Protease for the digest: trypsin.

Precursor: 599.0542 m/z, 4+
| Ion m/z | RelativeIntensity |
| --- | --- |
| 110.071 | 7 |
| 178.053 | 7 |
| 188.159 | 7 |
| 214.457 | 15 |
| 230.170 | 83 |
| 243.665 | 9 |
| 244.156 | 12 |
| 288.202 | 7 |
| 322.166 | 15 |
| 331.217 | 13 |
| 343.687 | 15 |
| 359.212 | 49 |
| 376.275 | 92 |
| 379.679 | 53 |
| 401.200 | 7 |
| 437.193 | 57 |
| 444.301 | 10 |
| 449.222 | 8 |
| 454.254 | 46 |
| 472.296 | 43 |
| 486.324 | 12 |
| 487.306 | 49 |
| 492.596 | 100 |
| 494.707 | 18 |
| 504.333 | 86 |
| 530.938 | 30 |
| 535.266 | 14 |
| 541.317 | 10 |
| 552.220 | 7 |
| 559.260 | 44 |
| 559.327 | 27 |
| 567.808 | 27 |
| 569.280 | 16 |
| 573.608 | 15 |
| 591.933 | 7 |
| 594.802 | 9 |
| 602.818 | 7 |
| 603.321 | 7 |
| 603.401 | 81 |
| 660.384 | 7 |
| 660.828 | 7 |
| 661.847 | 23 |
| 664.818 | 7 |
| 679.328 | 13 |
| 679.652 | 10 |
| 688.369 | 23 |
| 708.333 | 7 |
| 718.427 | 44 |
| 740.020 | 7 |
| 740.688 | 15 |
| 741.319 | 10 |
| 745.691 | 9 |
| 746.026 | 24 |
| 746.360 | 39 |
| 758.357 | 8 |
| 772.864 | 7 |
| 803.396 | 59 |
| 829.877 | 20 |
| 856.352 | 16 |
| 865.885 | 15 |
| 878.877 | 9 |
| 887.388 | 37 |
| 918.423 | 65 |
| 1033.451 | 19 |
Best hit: (tmt)-EISEDDDRRSQDDVQK(tmt) (very high, 99%)
PTMs: a TMT 6/10/11-plex tag on the N-terminus and a TMT 6/10/11-plex tag on K16
Share of listed intensity explained: 68%
Cleavages seen: 12 of 15
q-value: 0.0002
Observed mass: 2392.188 Da
Peak assignments: 376.28: y1, 504.33: y2, 603.40: y3, 718.43: y4, 454.25: y9 3+, 492.60: y10 3+, 530.94: y11 3+, 569.28: y12 3+, 359.21: b1, 472.30: b2, 559.33: b3, 688.37: b4, 803.40: b5, 918.42: b6, 1033.45: b7, 449.22: b9 3+, 559.26: b12 3+, 486.32: y2-H2O, 487.31: y2-NH3, 244.16: y2-NH3 2+, 541.32: b3-H2O, 664.82: b9-NH3 2+, 708.33: b10-NH3 2+, 829.88: b12-NH3 2+, 887.39: b13-NH3 2+, 331.22: a1, 444.30: a2, 594.80: precursor-NH3 4+, 230.17: tag ion